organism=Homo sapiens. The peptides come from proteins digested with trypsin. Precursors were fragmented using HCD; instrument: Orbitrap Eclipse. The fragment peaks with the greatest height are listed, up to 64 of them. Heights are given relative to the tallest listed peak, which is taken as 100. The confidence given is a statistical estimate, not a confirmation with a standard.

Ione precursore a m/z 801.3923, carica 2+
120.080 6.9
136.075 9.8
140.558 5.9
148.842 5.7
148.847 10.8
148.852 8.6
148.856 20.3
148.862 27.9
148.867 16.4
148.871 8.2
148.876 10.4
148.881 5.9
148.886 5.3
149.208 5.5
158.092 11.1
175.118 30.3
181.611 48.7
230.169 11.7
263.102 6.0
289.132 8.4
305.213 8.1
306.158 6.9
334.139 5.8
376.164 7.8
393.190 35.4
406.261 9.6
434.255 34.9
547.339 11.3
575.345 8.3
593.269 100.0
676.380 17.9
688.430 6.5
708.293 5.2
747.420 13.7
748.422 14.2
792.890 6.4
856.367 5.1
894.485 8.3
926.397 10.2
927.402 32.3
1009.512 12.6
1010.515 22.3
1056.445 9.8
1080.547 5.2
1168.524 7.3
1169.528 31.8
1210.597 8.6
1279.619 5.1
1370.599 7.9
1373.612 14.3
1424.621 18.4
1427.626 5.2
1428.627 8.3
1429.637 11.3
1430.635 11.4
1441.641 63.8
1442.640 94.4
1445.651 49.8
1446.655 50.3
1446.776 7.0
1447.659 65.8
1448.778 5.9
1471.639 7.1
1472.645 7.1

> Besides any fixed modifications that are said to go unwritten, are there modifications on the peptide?
Yes. Present: a TMTpro tag on the N-terminus.

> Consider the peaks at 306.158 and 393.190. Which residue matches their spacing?
The gap is 87.032, which matches serine (S), residue mass 87.032.

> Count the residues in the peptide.
11 residues long.

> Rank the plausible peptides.
[TMTpro]-EIEAFDAESMR
Assignment confidence: almost certain

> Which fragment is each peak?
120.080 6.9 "immonium F"
136.075 9.8 "unassigned"
140.558 5.9 "unassigned"
148.842 5.7 "unassigned"
148.847 10.8 "unassigned"
148.852 8.6 "unassigned"
148.856 20.3 "unassigned"
148.862 27.9 "unassigned"
148.867 16.4 "unassigned"
148.871 8.2 "unassigned"
148.876 10.4 "unassigned"
148.881 5.9 "unassigned"
148.886 5.3 "unassigned"
149.208 5.5 "unassigned"
158.092 11.1 "y1-NH3"
175.118 30.3 "y1"
181.611 48.7 "unassigned"
230.169 11.7 "unassigned"
263.102 6.0 "unassigned"
289.132 8.4 "y2-NH3"
305.213 8.1 "cleaved tag"
306.158 6.9 "y2"
334.139 5.8 "AFD internal"
376.164 7.8 "y3-NH3"
393.190 35.4 "y3"
406.261 9.6 "a1"
434.255 34.9 "b1"
547.339 11.3 "b2"
575.345 8.3 "unassigned"
593.269 100.0 "y5"
676.380 17.9 "b3"
688.430 6.5 "unassigned"
708.293 5.2 "y6"
747.420 13.7 "b4"
748.422 14.2 "unassigned"
792.890 6.4 "unassigned"
856.367 5.1 "unassigned"
894.485 8.3 "b5"
926.397 10.2 "y8"
927.402 32.3 "unassigned"
1009.512 12.6 "b6"
1010.515 22.3 "unassigned"
1056.445 9.8 "unassigned"
1080.547 5.2 "b7"
1168.524 7.3 "y10"
1169.528 31.8 "unassigned"
1210.597 8.6 "unassigned"
1279.619 5.1 "unassigned"
1370.599 7.9 "unassigned"
1373.612 14.3 "unassigned"
1424.621 18.4 "unassigned"
1427.626 5.2 "unassigned"
1428.627 8.3 "unassigned"
1429.637 11.3 "unassigned"
1430.635 11.4 "unassigned"
1441.641 63.8 "unassigned"
1442.640 94.4 "unassigned"
1445.651 49.8 "unassigned"
1446.655 50.3 "unassigned"
1446.776 7.0 "unassigned"
1447.659 65.8 "unassigned"
1448.778 5.9 "unassigned"
1471.639 7.1 "unassigned"
1472.645 7.1 "unassigned"

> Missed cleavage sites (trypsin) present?
No missed cleavages.

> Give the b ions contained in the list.
b1, b2, b3, b4, b5, b6 and b7.

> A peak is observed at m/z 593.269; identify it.
Ion y5 is the peak at m/z 593.269: the last 5 residues (AESMR), charge 1+.